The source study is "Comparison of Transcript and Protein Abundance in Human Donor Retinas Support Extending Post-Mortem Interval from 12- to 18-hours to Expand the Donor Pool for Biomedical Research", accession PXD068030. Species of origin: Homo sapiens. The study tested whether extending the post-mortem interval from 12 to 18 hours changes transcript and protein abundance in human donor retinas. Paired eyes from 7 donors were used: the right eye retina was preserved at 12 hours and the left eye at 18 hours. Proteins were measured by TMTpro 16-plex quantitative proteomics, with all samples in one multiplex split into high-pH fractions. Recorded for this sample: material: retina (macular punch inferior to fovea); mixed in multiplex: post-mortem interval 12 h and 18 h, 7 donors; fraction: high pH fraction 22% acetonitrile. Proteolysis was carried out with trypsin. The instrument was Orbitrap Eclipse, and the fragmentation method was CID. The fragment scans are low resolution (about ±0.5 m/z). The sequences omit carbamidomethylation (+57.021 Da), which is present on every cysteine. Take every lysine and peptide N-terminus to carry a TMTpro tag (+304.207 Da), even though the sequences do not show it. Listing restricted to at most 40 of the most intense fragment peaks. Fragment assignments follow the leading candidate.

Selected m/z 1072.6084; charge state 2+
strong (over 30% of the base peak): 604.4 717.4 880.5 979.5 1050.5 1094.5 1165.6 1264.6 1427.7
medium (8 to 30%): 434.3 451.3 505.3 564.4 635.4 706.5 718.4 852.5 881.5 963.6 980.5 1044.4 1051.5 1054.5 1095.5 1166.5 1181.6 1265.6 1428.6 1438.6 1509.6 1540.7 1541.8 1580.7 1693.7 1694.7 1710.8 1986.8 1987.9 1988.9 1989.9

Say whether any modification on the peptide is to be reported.
Negative.

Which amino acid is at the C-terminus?
Lysine, symbol K.

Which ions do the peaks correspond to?
434.3 = b1+ or y1-NH3+, 451.3 = y1+, 505.3 = b2+, 564.4 = y2+, 604.4 = b3+, 635.4 = y3+, 706.5 = y4+, 717.4 = b4+, 718.4 = b4+ M+1, 852.5 = a5+, 880.5 = b5+, 881.5 = b5+ M+1, 963.6 = y6+, 979.5 = b6+, 980.5 = b6+ M+1, 1050.5 = y7+, 1051.5 = y7+ M+1, 1094.5 = b7+, 1095.5 = b7+ M+1, 1165.6 = y8+, 1166.5 = y8+ M+1, 1181.6 = b8+, 1264.6 = y9+, 1265.6 = y9+ M+1, 1427.7 = y10+, 1428.6 = y10+ M+1, 1438.6 = b10+, 1509.6 = b11+, 1540.7 = y11+, 1541.8 = y11+ M+1, 1580.7 = b12+, 1693.7 = b13+, 1694.7 = b13+ M+1, 1710.8 = y13+

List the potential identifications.
EAVLYVDSQEAALK
Confidence: 99%